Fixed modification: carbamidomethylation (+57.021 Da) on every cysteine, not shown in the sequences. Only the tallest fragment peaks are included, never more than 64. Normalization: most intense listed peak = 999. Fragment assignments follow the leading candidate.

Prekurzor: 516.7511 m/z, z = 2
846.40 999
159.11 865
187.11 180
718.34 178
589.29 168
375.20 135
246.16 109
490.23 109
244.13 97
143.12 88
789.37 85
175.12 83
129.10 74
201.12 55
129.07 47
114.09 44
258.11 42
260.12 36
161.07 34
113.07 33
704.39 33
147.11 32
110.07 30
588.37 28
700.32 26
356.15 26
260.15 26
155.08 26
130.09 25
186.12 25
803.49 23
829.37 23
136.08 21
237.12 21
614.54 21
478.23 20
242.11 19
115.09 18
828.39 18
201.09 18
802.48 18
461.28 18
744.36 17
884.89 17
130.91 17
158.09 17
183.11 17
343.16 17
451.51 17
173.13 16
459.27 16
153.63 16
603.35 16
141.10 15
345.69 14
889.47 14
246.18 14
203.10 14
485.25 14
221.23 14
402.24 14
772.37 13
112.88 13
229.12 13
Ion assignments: 175.12 -> y1 +R, 246.16 -> y2 +A, 375.20 -> y3 +E, 490.23 -> y4 +D, 589.29 -> y5 +V, 718.34 -> y6 +E, 789.37 -> y7 +A, 846.40 -> y8 +G, 187.11 -> b2 +SV, 244.13 -> b3 +G, 158.09 -> y1-17, 829.37 -> y8-17, 159.11 -> a2, 129.07 -> int GA, 201.09 -> int AE, 201.12 -> int EV-28, 229.12 -> int EV, 258.11 -> int GAE
Proposed sequence: SVGAEVDEAR
Estimated confidence: secure, 99%
Modifications: none | Formula: C41H69N13O18 | Intensity explained: 75% | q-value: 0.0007 | Protein: Large ribosomal subunit protein P2B (RPP2B, P02400) | Taxon: Saccharomyces cerevisiae | Precursor neutral mass: 1031.488 Da

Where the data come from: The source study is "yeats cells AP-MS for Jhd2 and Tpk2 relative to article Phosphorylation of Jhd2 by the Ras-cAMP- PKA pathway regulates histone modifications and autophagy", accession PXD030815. The sample was taken from Saccharomyces cerevisiae. Experimental condition: material: affinity-purified protein complexes from cell lysate; medium: YPD rich medium; time: grown to OD600 1.0; extract: anti-FLAG or IgG bead affinity purification, on-bead trypsin digest. The proteins had been digested by trypsin. How were the spectra acquired? On Q Exactive HF, using HCD.